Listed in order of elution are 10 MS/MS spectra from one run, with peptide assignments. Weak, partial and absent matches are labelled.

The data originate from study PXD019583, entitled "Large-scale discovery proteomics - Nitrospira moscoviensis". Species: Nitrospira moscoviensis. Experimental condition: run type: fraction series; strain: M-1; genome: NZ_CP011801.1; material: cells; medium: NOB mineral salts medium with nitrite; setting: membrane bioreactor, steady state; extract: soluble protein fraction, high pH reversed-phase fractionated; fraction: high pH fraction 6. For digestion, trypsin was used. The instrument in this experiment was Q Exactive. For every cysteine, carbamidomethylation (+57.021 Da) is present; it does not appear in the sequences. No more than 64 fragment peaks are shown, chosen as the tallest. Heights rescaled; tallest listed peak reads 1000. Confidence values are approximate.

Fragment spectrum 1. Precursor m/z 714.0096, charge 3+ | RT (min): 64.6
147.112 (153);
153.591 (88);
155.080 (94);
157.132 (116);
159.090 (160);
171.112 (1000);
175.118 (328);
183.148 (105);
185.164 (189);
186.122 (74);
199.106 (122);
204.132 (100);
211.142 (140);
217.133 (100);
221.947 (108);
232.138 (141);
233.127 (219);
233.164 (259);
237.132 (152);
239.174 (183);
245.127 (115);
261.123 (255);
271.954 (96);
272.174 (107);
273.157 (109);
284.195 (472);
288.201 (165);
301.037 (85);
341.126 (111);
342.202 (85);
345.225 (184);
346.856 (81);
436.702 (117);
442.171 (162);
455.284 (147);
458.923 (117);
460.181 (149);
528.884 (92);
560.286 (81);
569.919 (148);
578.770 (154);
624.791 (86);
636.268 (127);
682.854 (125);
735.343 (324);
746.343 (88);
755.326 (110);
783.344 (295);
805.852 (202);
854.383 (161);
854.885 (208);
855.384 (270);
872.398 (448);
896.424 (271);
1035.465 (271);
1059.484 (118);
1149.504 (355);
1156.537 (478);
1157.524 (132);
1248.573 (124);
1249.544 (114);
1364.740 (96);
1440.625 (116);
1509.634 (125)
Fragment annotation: 171.112 (b2) | 175.118 (y1) | 199.106 (int(PT)) | 217.133 (int(FP-CO)) | 232.138 (y2) | 245.127 (int(FP)) | 284.195 (b3) | 345.225 (y3) | 436.702 (y7++) | 460.181 (int(PTCT)) | 624.791 (y10++) | 735.343 (y6) | 755.326 (y12++) | 805.852 (y13++) | 854.383 (y14++) | 854.885 (y14++ isotope) | 855.384 (y7-NH3) | 872.398 (y7) | 1035.465 (y8) | 1149.504 (y9) | 1248.573 (y10) | 1509.634 (y12)
Top candidate: VALFPTCTVNYHCTEIGR selected as M+2, probability 99%
Modifications: only the fixed ones | Calculated monoisotopic mass: 2137.0085 Da | Taxon: Nitrospira moscoviensis | Precursor neutral mass: 2139.007 Da (M+2 peak)

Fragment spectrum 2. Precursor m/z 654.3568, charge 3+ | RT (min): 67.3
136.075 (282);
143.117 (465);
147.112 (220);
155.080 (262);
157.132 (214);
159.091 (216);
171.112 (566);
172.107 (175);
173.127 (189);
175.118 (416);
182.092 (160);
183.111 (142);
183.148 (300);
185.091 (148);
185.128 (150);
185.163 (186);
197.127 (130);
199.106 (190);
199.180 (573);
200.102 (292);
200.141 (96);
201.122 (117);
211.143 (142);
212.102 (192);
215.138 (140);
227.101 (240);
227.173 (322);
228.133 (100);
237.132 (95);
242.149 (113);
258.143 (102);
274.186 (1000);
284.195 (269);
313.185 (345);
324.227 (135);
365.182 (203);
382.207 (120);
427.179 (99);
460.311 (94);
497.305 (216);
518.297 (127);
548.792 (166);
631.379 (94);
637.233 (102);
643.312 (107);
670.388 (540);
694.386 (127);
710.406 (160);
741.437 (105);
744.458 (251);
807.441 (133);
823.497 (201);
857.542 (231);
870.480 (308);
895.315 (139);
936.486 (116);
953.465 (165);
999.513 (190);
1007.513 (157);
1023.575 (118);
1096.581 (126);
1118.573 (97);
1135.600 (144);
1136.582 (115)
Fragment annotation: 172.107 (a2) | 175.118 (y1) | 182.092 (b2-H2O) | 200.102 (b2) | 242.149 (int(LGA)) | 258.143 (int(SLG)) | 274.186 (y2) | 313.185 (b3) | 382.207 (b4-H2O) | 670.388 (y6) | 694.386 (b8-H2O) | 807.441 (y7) | 936.486 (y8) | 1007.513 (y9) | 1136.582 (b12-NH3)
Top candidate: QALSLGAAIQAEHPALDVR selected as M+1, probability 99%
Modifications: none | Calculated monoisotopic mass: 1959.0538 Da | Taxon: Nitrospira moscoviensis | Precursor neutral mass: 1960.049 Da (M+1 peak)

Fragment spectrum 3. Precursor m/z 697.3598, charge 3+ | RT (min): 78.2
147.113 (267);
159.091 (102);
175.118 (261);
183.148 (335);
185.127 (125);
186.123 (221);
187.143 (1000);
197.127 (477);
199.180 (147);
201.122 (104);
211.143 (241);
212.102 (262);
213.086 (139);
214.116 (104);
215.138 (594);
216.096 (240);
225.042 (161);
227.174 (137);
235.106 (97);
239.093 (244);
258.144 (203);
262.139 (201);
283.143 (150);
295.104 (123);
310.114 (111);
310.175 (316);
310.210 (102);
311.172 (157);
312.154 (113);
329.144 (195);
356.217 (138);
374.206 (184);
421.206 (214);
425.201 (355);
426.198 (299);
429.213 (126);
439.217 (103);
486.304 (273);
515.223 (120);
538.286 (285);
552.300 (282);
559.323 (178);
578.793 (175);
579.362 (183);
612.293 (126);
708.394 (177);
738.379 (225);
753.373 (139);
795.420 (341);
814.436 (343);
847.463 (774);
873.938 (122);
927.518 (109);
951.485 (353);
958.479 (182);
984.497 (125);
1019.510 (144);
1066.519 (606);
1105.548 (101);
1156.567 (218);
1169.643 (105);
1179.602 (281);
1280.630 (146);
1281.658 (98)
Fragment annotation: 147.113 (y1) | 186.123 (b2) | 262.139 (y2) | 425.201 (y3) | 538.286 (y4) | 559.323 (b5) | 708.394 (y6) | 795.420 (y7) | 958.479 (y8) | 984.497 (b9) | 1105.548 (y9)
Top candidate: GKPIYPNVDFYSGIIYDK selected as M+1, probability 99%
Modifications: none | Calculated monoisotopic mass: 2088.0568 Da | Taxon: Nitrospira moscoviensis | Precursor neutral mass: 2089.058 Da (M+1 peak)

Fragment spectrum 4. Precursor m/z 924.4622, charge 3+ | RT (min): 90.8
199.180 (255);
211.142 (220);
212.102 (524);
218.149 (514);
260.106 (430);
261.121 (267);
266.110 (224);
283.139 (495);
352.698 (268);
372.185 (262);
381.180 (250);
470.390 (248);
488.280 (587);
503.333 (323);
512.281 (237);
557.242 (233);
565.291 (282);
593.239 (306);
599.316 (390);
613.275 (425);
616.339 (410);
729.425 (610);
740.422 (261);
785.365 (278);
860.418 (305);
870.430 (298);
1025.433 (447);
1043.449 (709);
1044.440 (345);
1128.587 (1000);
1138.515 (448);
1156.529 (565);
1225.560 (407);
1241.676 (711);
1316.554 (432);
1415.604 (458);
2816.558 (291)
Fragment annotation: 218.149 (y2) | 260.106 (int(CV)) | 488.280 (y5) | 599.316 (y6-NH3) | 616.339 (y6) | 729.425 (y7) | 1025.433 (b10-H2O) | 1043.449 (b10) | 1128.587 (y11) | 1138.515 (b11-H2O) | 1156.529 (b11) | 1241.676 (y12) | 1316.554 (b12) | 1415.604 (b13)
Top candidate: LAEHFADGDSICVILGDNIIQGNVAK selected as M+2, probability 90%
Modifications: only the fixed ones | Calculated monoisotopic mass: 2768.3803 Da | Taxon: Nitrospira moscoviensis | Precursor neutral mass: 2770.365 Da (M+2 peak)

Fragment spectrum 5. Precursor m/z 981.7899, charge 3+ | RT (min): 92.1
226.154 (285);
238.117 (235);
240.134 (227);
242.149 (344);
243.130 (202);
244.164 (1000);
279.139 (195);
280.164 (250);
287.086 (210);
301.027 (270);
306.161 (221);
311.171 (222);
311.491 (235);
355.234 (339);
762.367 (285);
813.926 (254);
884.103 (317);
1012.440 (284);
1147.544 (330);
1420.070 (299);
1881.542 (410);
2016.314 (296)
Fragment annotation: 226.154 (y2-H2O) | 242.149 (b2) | 244.164 (y2) | 355.234 (b3)
Top candidate: QLLMTSVSDEMQMGAQAYDQIKN[Deamidated]DPK selected as M+1, probability 20%; or QLLMTSVSDEMQMGAQAYDQIKNDPK selected as M+2, probability 20%; or QLLMTSVSDEMQ[Deamidated]MGAQAYDQIKNDPK selected as M+1, probability 5%; or QLLMTSVSDEMQMGAQ[Deamidated]AYDQIKNDPK selected as M+1, probability 5%; or something else, probability 50%
Precursor neutral mass: 2942.348 Da (M+1 peak)

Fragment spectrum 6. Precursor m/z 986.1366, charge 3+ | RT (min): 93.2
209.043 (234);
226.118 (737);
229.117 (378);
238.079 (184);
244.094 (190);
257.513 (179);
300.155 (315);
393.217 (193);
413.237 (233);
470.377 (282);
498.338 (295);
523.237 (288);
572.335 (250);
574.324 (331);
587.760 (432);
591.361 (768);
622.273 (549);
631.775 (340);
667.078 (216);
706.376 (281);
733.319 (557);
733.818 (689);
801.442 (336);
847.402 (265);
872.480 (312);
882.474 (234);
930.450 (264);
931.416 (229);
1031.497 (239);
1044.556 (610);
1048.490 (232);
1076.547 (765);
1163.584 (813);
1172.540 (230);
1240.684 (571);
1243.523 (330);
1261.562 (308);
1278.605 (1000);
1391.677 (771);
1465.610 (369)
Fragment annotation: 229.117 (int(LD)) | 244.094 (int(DQ)) | 523.237 (b9++) | 572.335 (b5) | 574.324 (y5-NH3) | 587.760 (b10++) | 591.361 (y5) | 622.273 (b11-H2O++) | 706.376 (y6) | 733.319 (b13++) | 733.818 (b13++ isotope) | 930.450 (b8) | 931.416 (b17-H2O++) | 1076.547 (y9) | 1163.584 (y10) | 1243.523 (b11-H2O) | 1278.605 (y11) | 1391.677 (y12) | 1465.610 (b13)
Top candidate: AHLHLDDQDESFGVIDSPSWDLGFVR selected as M+1, probability 90%
Modifications: none | Calculated monoisotopic mass: 2954.3835 Da | Taxon: Nitrospira moscoviensis | Precursor neutral mass: 2955.388 Da (M+1 peak)

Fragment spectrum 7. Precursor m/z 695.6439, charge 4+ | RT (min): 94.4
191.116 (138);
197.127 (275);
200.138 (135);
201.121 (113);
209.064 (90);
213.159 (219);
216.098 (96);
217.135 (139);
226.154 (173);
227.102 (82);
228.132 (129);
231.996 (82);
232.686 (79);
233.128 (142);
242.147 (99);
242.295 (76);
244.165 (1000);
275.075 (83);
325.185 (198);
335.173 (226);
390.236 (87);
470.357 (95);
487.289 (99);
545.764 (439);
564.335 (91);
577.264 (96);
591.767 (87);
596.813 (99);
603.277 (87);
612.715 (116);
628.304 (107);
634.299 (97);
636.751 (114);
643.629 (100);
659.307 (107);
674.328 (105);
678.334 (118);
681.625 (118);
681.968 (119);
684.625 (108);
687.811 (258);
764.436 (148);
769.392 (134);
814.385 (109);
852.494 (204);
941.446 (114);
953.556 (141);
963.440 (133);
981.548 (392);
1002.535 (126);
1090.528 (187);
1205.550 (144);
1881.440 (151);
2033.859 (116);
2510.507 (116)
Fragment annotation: 213.159 (b2) | 226.154 (y2-H2O) | 228.132 (y4-NH3++) | 244.165 (y2) | 325.185 (int(PVQ)) | 852.494 (b7) | 953.556 (a8) | 981.548 (b8)
Top candidate: LVIRPSWEPVQLAPHEIELVLDPK selected as M+1, probability 60%; or something else, probability 40%
Precursor neutral mass: 2778.546 Da (M+1 peak)

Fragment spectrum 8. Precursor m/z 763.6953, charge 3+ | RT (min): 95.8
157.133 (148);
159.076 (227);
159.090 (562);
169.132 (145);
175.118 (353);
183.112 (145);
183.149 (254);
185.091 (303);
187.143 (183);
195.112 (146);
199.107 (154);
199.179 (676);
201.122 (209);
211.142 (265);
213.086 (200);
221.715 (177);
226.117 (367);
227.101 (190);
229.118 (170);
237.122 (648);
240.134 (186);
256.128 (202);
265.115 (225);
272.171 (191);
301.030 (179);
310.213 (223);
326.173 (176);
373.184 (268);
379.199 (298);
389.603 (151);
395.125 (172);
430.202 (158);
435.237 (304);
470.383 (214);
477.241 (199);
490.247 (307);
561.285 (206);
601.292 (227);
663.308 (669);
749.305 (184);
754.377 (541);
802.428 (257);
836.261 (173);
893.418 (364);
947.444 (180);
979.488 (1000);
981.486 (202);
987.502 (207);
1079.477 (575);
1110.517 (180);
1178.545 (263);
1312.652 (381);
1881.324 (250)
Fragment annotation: 159.076 (a2) | 256.128 (a3) | 373.184 (int(PQF)) | 379.199 (y3) | 477.241 (int(PEHL)) | 490.247 (y8++) | 601.292 (int(PQFLD)) | 663.308 (b6) | 754.377 (y6) | 893.418 (b8) | 979.488 (y8) | 1079.477 (b10) | 1110.517 (y9) | 1178.545 (b11)
Top candidate: DAPEHLVMGEVMPQFLDTMK selected as M+1, probability 90%
Modifications: none | Calculated monoisotopic mass: 2287.0687 Da | Taxon: Nitrospira moscoviensis | Precursor neutral mass: 2288.064 Da (M+1 peak)

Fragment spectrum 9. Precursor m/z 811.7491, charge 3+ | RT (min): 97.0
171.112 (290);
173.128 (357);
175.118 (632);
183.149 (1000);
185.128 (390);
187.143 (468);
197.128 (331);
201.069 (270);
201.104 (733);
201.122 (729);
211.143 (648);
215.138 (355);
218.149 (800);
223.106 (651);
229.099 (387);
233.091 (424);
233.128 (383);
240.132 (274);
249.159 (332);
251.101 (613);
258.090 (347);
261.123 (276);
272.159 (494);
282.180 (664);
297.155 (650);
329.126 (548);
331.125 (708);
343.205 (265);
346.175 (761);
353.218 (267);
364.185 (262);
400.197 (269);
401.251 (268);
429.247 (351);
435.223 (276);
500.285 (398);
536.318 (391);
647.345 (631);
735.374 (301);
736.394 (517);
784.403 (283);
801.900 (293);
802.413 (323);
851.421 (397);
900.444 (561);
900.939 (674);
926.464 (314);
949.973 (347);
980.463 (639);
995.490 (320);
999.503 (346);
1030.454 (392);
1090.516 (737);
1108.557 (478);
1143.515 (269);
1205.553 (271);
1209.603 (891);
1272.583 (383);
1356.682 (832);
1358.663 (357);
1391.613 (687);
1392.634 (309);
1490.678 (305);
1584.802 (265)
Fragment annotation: 175.118 (y1) | 223.106 (a2) | 233.091 (b2-H2O) | 251.101 (b2) | 272.159 (int(SLA)) | 331.125 (int(TND)) | 346.175 (b3-H2O) | 364.185 (b3) | 435.223 (b4) | 536.318 (y4) | 647.345 (y5-H2O) | 735.374 (y12++) | 736.394 (y6) | 851.421 (y7) | 900.444 (y15++) | 900.939 (y15++ isotope) | 949.973 (y16++) | 980.463 (y8) | 999.503 (y17++) | 1108.557 (y9) | 1209.603 (y10) | 1356.682 (y11)
Top candidate: YSLAVVTNDIFTKEDAEFLTR selected as M+1, probability 99%
Modifications: none | Calculated monoisotopic mass: 2431.2271 Da | Taxon: Nitrospira moscoviensis | Precursor neutral mass: 2432.225 Da (M+1 peak)

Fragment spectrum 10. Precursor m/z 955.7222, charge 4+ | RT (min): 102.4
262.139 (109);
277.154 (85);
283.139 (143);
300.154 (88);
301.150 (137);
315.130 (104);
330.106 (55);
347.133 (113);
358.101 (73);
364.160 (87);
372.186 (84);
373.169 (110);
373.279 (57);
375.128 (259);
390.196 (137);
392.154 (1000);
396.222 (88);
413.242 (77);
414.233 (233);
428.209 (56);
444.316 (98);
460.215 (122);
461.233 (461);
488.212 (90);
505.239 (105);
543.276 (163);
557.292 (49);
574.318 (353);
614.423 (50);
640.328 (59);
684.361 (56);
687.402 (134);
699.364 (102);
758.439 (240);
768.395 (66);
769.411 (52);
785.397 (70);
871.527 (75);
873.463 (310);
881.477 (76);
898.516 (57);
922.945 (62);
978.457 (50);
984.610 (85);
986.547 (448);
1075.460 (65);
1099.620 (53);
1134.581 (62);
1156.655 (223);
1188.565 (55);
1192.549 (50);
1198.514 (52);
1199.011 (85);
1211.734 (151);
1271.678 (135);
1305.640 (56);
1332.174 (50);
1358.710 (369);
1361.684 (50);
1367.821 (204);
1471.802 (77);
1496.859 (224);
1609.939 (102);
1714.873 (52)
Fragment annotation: 262.139 (y2) | 277.154 (int(YL)) | 300.154 (int(IAD)) | 315.130 (int(ADQ)) | 364.160 (a3) | 372.186 (y3-H2O) | 373.169 (y3-NH3) | 375.128 (b3-NH3) | 390.196 (y3) | 392.154 (b3) | 428.209 (int(IADQ)) | 461.233 (y4) | 488.212 (b4-NH3) | 505.239 (b4) | 557.292 (y5-NH3) | 574.318 (y5) | 640.328 (int(PDKIAD)) | 687.402 (y6) | 758.439 (y7) | 873.463 (y8) | 986.547 (y9) | 1099.620 (y10) | 1156.655 (y11) | 1271.678 (y12) | 1332.174 (y25++) | 1358.710 (y13) | 1471.802 (y14) | 1714.873 (y16)
Top candidate: NNYLFTSESVTEGHPDKIADQISDGILDAIIAQDK selected as M+2, probability 99%
Modifications: none | Calculated monoisotopic mass: 3816.8694 Da | Taxon: Nitrospira moscoviensis | Precursor neutral mass: 3818.860 Da (M+2 peak)